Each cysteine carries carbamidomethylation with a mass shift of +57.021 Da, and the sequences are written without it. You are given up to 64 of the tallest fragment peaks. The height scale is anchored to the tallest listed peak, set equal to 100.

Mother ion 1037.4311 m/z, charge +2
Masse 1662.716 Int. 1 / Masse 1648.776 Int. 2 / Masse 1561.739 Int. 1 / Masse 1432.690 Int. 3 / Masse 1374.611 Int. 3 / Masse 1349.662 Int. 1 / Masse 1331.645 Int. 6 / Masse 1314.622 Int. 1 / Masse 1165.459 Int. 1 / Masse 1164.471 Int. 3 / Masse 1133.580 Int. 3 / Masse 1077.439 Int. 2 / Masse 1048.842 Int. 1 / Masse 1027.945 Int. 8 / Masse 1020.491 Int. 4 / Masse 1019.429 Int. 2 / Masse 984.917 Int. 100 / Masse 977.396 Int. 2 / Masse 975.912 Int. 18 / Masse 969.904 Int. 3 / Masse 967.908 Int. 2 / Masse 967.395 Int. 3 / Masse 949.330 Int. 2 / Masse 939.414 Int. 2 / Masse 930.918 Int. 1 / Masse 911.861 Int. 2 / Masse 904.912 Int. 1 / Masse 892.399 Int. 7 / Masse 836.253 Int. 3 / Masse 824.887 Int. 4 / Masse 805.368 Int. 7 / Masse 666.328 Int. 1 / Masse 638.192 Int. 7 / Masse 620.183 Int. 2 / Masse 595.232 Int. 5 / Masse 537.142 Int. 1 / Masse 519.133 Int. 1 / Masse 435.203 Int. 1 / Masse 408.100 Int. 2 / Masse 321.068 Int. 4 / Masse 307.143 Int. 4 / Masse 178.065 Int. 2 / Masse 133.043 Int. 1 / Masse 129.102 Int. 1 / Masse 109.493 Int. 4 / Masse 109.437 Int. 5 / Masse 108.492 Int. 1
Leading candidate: CCTEMSELRSPKCQCK (confidence 90%)
Mods: only the fixed ones; Elemental formula: C79H136N26O29S5; Calculated mass: 2072.8570 Da; Error: -4.5 ppm; Explained intensity: 7%; Bonds covered: 4 of 15; Precursor neutral mass: 2072.848 Da
Peak labels: 595.232: y4, 321.068: b2, 307.143: y2, 435.203: y3, 129.102: y1-18, 133.043: a1

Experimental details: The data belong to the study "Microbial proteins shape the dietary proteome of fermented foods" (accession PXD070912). Conditions of this sample: material: tempeh; extract: SDS lysate, S-Trap tryptic peptides. Proteins were cut into peptides with trypsin. MS/MS on Orbitrap Exploris 480, fragmentation by HCD.